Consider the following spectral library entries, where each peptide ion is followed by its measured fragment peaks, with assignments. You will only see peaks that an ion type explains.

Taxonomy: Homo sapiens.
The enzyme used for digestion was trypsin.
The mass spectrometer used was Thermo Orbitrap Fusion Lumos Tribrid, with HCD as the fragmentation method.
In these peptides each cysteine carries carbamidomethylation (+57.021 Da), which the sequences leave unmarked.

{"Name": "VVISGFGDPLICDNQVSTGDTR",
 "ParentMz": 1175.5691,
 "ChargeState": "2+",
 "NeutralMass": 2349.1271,
 "mzs": [120.080,171.149,175.118,177.102,183.148,199.143,201.122,205.095,211.143,213.160,259.140,276.166,292.129,312.227,320.124,324.225,373.186,377.144,383.193,391.197,448.215,456.276,518.166,532.240,549.265,619.273,636.294,735.361,960.435,977.463,1092.488,1235.488,1252.521,1365.603,1558.720,1575.740],
 "intensities": [13,31,8,8,14,28,6,4,14,3,6,100,9,4,9,6,3,6,3,12,10,3,6,5,12,3,34,12,5,38,13,5,39,17,3,28],
 "ion": ["immonium F","a2+","y1+","int. GF-CO","int. PL-CO","b2+","int. IS","int. GF","int. PL","int. VI","y2-NH3+","y2+","int. SGF","b3+","int. FGD","int. PLI","y3-H2O+","int. GFGD","int. GDPL","y3+","y4+","b5+","int. CDNQ","y5-NH3+","y5+","y6-NH3+","y6+","y7+","y9-NH3+","y9+","y10+","y11-NH3+","y11+","y12+","y14-NH3+","y14+"]}
Conf.: 0.99

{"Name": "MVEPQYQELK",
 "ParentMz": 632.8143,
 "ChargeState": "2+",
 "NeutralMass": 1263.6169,
 "mzs": [101.071,102.055,104.052,129.102,130.086,136.075,147.112,198.122,201.123,203.121,226.118,229.119,231.115,258.106,260.196,371.232,389.182,389.236,403.162,421.174,453.240,517.236,646.285,680.359,791.392,905.473,1016.512],
 "intensities": [7,5,13,12,7,9,14,3,4,100,16,6,29,6,12,3,8,5,4,6,11,8,13,17,7,28,7],
 "ion": ["immonium Q","immonium E","immonium M","y1-H2O+","y1-NH3+","immonium Y","y1+","int. PQ-CO","int. VE-CO","a2+","int. PQ","int. VE","b2+","int. QE","y2+","y3-H2O+","int. PQY","y3+","int. YQE-H2O","int. YQE","y7++","int. PQYQ","int. PQYQE","y5+","y6-NH3+","y7+","y8-H2O+"]}
Conf.: 0.99